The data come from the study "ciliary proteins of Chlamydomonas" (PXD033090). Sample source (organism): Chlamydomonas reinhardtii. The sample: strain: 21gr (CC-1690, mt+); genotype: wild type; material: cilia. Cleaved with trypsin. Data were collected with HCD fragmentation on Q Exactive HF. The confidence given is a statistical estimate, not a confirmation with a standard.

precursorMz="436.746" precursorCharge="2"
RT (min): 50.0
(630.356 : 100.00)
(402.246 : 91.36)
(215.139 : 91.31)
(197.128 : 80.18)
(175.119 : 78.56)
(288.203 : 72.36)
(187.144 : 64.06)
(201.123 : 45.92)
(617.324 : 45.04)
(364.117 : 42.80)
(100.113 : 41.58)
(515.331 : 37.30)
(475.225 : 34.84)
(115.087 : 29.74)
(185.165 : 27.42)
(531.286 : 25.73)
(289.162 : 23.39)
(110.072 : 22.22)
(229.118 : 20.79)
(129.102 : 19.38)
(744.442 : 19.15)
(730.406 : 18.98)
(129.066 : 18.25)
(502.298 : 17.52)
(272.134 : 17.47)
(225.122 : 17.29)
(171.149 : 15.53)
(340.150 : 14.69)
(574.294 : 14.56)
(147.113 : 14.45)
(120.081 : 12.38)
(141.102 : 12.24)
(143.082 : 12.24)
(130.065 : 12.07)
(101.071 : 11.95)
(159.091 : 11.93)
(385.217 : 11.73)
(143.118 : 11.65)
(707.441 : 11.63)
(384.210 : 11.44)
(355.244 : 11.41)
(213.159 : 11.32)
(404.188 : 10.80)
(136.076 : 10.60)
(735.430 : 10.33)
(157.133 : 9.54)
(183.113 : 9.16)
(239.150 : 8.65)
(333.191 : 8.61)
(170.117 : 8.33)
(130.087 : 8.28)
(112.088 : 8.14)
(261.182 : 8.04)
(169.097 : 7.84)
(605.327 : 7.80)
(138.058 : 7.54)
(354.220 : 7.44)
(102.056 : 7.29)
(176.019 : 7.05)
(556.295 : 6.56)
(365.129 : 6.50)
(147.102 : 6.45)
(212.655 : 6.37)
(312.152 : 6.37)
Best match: EIDILNR
Confidence: 90%
Not ruled out: AAIDVDLR, probability 5%
The evidence is split between these peptides.
Mods: none
Molecular formula: C37H65N11O13
Neutral mass: 871.477 Da
Order not fixed by the main ion series: E1-I2
Labelled peaks, assuming the first: y1 at 175.119, y2 at 289.162, y3 at 402.246, y4 at 515.331, y5 at 630.356, y2-NH3 at 272.134, y3-NH3 at 385.217, b2-H2O at 225.122, b3-H2O at 340.150, a1 at 102.056, a2 at 215.139, R-NH3 immonium at 112.088